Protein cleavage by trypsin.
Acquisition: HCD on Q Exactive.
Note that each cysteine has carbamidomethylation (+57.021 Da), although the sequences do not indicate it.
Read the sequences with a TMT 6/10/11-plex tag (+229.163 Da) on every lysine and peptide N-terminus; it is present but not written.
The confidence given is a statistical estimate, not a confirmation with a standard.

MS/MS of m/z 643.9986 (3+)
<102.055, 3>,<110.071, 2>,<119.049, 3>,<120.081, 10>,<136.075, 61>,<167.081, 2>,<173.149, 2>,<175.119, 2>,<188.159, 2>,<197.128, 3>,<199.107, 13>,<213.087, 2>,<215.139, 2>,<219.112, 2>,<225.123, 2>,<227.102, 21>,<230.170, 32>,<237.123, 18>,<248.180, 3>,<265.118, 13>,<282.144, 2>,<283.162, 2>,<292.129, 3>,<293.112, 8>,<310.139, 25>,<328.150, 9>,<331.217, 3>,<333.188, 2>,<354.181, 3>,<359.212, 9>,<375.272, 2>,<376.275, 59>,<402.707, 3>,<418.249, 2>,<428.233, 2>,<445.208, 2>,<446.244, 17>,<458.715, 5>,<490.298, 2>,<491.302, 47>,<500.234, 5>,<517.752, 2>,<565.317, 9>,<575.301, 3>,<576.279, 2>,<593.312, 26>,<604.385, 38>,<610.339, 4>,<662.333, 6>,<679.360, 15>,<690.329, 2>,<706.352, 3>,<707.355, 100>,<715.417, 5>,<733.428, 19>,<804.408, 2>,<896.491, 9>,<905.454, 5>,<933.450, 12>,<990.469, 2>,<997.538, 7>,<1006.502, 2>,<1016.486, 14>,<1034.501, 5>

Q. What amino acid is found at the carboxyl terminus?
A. The residue is lysine (K).

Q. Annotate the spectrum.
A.
- 376.275: y1
- 491.302: y2
- 604.385: y3
- 733.428: y4
- 896.491: y5
- 997.538: y6
- 359.212: b1
- 446.244: b2
- 593.312: b3
- 707.355: b4
- 804.408: b5
- 933.450: b6
- 1034.501: b7
- 715.417: y4-H2O
- 428.233: b2-H2O
- 575.301: b3-H2O
- 690.329: b4-NH3
- 1016.486: b7-H2O
- 331.217: a1
- 418.249: a2
- 565.317: a3
- 679.360: a4
- 905.454: a6
- 1006.502: a7
- 199.107: int PE-CO
- 227.102: int PE
- 237.123: int TY-CO
- 265.118: int TY
- 293.112: int YE
- 310.139: int PET-H2O
- 328.150: int PET
- 102.055: imm E
- 120.081: imm F
- 136.075: imm Y
- 230.170: intact tag

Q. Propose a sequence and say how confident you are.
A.
* ESFNPETYELDK, probability 0.99

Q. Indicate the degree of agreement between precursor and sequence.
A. The theoretical value, m/z 643.9997, yields a relative error of -1.7 ppm.

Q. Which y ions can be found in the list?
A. y1, y2, y3, y4, y5 and y6.

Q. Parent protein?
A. Selenide, water dikinase 1 (Sephs1, Q8BH69), residues 5 to 16.